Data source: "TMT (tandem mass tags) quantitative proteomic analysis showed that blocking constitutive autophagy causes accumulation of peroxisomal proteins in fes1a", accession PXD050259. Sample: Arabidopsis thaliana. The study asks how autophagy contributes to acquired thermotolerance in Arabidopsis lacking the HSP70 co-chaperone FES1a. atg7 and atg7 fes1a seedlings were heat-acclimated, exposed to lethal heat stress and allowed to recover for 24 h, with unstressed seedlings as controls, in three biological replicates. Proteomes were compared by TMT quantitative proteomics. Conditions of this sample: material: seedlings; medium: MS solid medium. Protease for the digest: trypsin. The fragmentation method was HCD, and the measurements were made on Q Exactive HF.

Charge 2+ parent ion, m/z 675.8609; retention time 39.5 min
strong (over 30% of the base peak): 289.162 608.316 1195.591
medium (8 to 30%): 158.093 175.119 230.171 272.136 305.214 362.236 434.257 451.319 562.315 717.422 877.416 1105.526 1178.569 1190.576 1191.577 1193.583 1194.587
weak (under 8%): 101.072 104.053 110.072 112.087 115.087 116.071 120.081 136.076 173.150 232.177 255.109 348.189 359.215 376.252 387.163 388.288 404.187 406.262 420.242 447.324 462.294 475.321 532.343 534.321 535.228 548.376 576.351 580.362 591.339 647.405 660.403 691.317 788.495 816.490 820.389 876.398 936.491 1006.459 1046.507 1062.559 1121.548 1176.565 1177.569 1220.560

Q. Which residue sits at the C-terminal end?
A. Arginine, i.e. R.

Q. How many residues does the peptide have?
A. Residues: 10.

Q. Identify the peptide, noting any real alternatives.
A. {"[+304.2071]-GLGQGVMDNR": 0.99}

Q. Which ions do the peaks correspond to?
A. 175.119 y1, 289.162 y2, 404.187 y3, 535.228 y4, 691.317 y6, 876.398 y8, 362.236 b1, 475.321 b2, 532.343 b3, 660.403 b4, 717.422 b5, 816.490 b6, 1062.559 b8, 158.093 y1-NH3, 272.136 y2-NH3, 387.163 y3-NH3, 447.324 a2, 788.495 a6, 101.072 imm Q, 104.053 imm M, 112.087 imm R-NH3, 305.214 whole tag

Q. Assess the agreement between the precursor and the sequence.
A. The computed m/z is 675.8596; the error is therefore +1.9 ppm.